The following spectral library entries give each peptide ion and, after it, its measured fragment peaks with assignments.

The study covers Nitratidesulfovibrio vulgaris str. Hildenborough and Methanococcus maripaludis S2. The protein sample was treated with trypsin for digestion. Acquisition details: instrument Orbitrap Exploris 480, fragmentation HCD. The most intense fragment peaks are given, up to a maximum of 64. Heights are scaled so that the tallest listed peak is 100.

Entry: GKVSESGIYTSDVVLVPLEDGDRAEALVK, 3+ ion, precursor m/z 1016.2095
112.897	20
112.953	18
129.103	38 [y1-H2O]
147.113	16 [y1]
175.119	13
186.124	27 [b2]
244.093	20
246.180	13 [y2]
285.193	17 [b3]
400.228	11
479.766	11 [y9^2+]
501.261	11 [b5]
588.295	10 [b6]
612.784	10 [b12^2+]
645.308	12 [b7]
653.330	12 [b13-H2O^2+]
662.318	14 [b13^2+]
706.874	52 [y13^2+]
756.395	12 [y14^2+]
758.405	26 [b8]
766.332	12
778.395	11
785.910	13
793.937	28
794.433	95
852.430	12
908.490	18
908.992	28
921.457	11 [b9]
943.511	16
959.483	11
987.487	11
1007.046	23
1007.521	32
1007.991	12
1010.174	12 [p-H2O^3+]
1013.033	11 [y19^2+]
1047.214	17
1063.576	14 [y20^2+]
1064.054	11
1070.890	31
1100.539	11
1101.554	23
1103.568	15
1145.113	32 [y21^2+]
1146.090	10
1167.555	11
1179.272	67
1224.564	10 [b12]
1229.638	10
1230.648	25
1266.630	13
1273.684	18 [y24^2+]
1274.161	17
1323.627	12 [b13]
1338.660	10
1376.691	10
1377.718	21
1378.689	11
1381.688	28 [y26^2+]
1412.739	100 [y13]
1422.721	13 [b14]
1511.778	11 [y14]
1634.857	11 [b16]
How sure: 99%

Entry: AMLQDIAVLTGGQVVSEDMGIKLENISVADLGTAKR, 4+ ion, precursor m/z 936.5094
101.071	14 [Q immonium]
120.081	14
127.087	15
129.103	24
143.119	12 [int(AV-CO)]
171.114	15 [int(AV)]
175.091	27 [a2]
175.120	17 [y1]
203.086	43 [b2]
242.152	24 [int(LQ)]
243.109	14 [int(GGQ)]
244.093	15 [int(QD)]
284.198	15 [int(IAV)]
300.157	31 [int(DIA)]
316.170	22 [b3]
342.177	11
344.157	18 [int(TGGQ)]
357.179	47 [int(LQD)]
399.225	17 [int(DIAV)]
411.189	14
428.215	12 [int(QDIA)]
443.224	18
532.323	21 [y5]
556.312	14
559.257	42 [b5]
644.349	11 [a6]
645.414	35 [y6]
655.390	13
672.341	26 [b6]
724.388	19
743.382	24 [b7]
760.436	19 [y7]
807.962	17 [y15^2+]
808.475	14
831.474	36 [y8]
842.446	25 [b8]
893.520	13
896.480	17 [y26^3+]
896.810	34 [y26^3+ M+1]
930.163	26 [y27^3+]
930.505	70 [y27^3+ M+1]
958.541	18 [y18^2+]
962.199	12
962.510	15
967.858	31 [y28^3+]
1001.213	21
1016.055	17 [y19^2+]
1017.575	43 [y10]
1024.564	11 [y30^3+]
1057.567	13
1080.585	14 [y20^2+]
1081.076	22
1081.556	13
1124.097	100 [y21^2+]
1173.629	91 [y22^2+]
1223.168	42 [y23^2+]
1244.720	13 [y12]
1287.711	14
1315.717	17 [y25^2+]
1344.217	44 [y26^2+]
1344.715	80 [y26^2+ M+1]
1394.742	45 [y27^2+]
1451.293	17 [y28^2+]
1451.784	36 [y28^2+ M+1]
How sure: 99%

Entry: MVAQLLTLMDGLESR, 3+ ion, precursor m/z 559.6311
101.071	2 [Q immonium]
104.053	43 [M immonium]
143.118	3
158.102	6
169.134	3
175.119	7 [y1]
183.077	2
187.144	12 [int(LT-CO)]
200.103	12 [int(AQ)]
203.122	30 [a2]
215.139	8 [int(LT)]
217.137	6
231.117	14 [b2]
245.128	5 [y2-NH3]
247.075	6 [int(MD)]
262.152	23 [y2]
299.172	7 [int(VAQ)]
302.154	4 [b3]
310.213	3 [int(LLT-H2O)]
313.188	11 [int(AQL)]
319.182	3
328.171	2
328.223	2 [int(LLT)]
360.159	3 [int(LMD)]
370.212	8
373.186	3 [y3-H2O]
379.218	4
391.194	24 [y3]
412.257	6 [int(VAQL)]
421.244	3
426.274	3 [int(AQLL)]
427.240	2
430.212	14 [b4]
498.276	6
504.279	10 [y4]
509.313	3
515.303	5 [a5]
525.338	4
526.270	3 [b5-NH3]
527.315	4
543.296	22 [b5]
561.300	75 [y5]
608.376	4
611.359	3
622.395	2
626.330	7
629.381	2
640.349	2
644.346	3
656.383	7 [b6]
658.313	6 [y6-H2O]
676.327	100 [y6]
739.420	23 [b7-H2O]
757.427	10 [b7]
789.359	6 [y7-H2O]
807.368	66 [y7]
852.503	5 [b8-H2O]
870.510	2 [b8]
902.442	2 [y8-H2O]
920.454	16 [y8]
1021.500	19 [y9]
1116.572	2 [b10]
1134.584	3 [y10]
1135.584	3 [y10 M+1]
How sure: 99%